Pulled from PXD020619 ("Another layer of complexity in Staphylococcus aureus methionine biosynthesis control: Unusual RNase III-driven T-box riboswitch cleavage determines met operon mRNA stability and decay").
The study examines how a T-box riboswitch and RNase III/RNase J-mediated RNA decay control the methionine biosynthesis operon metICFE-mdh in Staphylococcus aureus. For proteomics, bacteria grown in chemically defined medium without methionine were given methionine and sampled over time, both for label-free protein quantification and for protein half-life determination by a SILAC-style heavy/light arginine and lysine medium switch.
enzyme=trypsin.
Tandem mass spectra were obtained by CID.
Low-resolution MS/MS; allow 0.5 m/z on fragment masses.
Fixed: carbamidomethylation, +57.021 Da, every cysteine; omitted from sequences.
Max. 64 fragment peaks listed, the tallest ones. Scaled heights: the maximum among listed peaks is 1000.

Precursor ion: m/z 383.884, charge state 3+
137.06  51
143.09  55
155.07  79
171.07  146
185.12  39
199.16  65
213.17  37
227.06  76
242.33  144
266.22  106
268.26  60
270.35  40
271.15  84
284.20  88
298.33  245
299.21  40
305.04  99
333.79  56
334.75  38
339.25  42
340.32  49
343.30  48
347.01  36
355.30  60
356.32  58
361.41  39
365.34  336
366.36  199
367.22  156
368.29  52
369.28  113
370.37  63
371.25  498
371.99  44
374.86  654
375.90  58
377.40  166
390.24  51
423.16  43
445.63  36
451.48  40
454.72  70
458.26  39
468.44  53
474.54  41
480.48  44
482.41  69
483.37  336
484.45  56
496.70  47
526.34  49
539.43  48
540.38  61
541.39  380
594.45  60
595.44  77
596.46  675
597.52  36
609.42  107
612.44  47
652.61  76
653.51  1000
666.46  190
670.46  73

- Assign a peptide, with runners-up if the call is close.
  {"K(+8)FVPEGIEGR(+10)": 0.99}

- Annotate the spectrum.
  185.12 [y1] | 242.33 [y2] | 371.25 [y3] | 541.39 [y5] | 271.15 [y5++] | 670.46 [y6] | 284.20 [b2] | 480.48 [b4] | 609.42 [b5] | 666.46 [b6] | 333.79 [b6++] | 483.37 [b9++] | 266.22 [b2-H2O] | 365.34 [b3-H2O] | 355.30 [a3]

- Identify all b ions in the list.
  b2, b4, b5, b6 and b9.

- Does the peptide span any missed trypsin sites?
  There are none.

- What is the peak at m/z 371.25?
  m/z 371.25, ion y3, the last 3 residues (EGR), charge 1+.